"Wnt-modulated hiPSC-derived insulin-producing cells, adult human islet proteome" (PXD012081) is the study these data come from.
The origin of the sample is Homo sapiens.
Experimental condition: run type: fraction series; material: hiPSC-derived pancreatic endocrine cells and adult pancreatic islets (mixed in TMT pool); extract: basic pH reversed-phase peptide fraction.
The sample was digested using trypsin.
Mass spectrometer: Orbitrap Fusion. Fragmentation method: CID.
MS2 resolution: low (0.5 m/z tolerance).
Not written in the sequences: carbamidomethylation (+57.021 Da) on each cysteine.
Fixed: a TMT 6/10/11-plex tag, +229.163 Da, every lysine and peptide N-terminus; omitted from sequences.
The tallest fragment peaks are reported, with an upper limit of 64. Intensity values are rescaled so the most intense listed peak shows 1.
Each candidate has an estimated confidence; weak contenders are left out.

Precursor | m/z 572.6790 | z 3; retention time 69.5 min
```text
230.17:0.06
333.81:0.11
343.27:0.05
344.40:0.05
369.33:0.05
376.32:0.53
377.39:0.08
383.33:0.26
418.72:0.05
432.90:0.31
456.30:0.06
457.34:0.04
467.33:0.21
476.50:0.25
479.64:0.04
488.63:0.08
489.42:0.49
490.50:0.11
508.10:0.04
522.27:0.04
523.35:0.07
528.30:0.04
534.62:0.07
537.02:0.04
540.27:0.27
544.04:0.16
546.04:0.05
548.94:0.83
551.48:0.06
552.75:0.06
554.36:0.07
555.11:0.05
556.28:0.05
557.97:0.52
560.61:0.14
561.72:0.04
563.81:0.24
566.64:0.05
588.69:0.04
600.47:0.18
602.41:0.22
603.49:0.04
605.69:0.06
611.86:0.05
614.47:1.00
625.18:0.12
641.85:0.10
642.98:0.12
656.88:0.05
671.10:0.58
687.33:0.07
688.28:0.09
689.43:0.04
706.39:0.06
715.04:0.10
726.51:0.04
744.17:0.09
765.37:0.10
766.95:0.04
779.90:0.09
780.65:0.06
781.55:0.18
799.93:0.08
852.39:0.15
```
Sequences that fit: {"NHGQVVSYLLK": "99%"}
Modified residues: only the fixed ones; Molecular formula: C73[13C]8H132N18[15N]2O20; Calculated monoisotopic mass: 1715.0136 Da; Explained intensity: 61%; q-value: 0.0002; From protein: Ankyrin repeat domain-containing protein 40 (ANKRD40, Q6AI12); Residues: 55-65; Protein's organism: Homo sapiens; Residues whose order the peaks leave open: N1-Q4, S7-Y8
Assignments: b9^2+ (614.47), b8-H2O^2+ (548.94), b10^2+ (671.10), y1 (376.32), b8^2+ (557.97), y2 (489.42), b6^2+ (432.90), b5^2+ or y4^2+ (383.33), y6^2+ or b7^2+ (476.50), y3 (602.41), b7-H2O^2+ or y6-H2O^2+ (467.33), y5 (852.39), b4^2+ (333.81), y2 isotope (490.50), y4 or b5 (765.37), y1 isotope (377.39), y3 isotope (603.49)